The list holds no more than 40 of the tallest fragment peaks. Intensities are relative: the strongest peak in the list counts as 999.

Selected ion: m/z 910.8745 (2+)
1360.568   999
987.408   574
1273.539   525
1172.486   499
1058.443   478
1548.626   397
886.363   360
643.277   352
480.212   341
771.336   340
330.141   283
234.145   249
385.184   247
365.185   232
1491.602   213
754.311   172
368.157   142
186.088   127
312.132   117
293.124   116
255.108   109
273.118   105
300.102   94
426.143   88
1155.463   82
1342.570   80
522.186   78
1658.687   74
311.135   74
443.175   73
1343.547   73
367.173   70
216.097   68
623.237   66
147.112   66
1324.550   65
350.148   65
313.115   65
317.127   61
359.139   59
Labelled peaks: {"147.112": "y1 +K", "234.145": "y2 +S", "365.185": "y3 +M", "480.212": "y4 +D", "643.277": "y5 +Y", "771.336": "y6 +Q", "886.363": "y7 +D", "987.408": "y8 +T", "1058.443": "y9 +A", "1172.486": "y10 +N", "1273.539": "y11 +T", "1360.568": "y12 +S", "1491.602": "y13 +M", "1548.626": "y14 +G", "273.118": "b3 +GSQ", "330.141": "b4 +G", "754.311": "y6-NH3", "1155.463": "y10-NH3", "1342.570": "y12-H2O", "1343.547": "y12-NH3", "1658.687": "y15-H2O", "255.108": "b3-H2O", "312.132": "b4-H2O", "313.115": "b4-NH3", "443.175": "b5-H2O", "186.088": "int QG", "216.097": "int SQ", "317.127": "int QGM", "522.186": "int DQYD"}
Peptide call: GSQGMSTNATDQYDMSK 0.99
Bonds covered: 14 of 16 | Species: Trichoplusia ni | Observed mass: 1819.734 Da

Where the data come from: The study's record names Spodoptera frugiperda and Trichoplusia ni. Digestion protease: trypsin. The peak lists were processed by MaxQuant, which moves fragments of known charge to their 1+ m/z.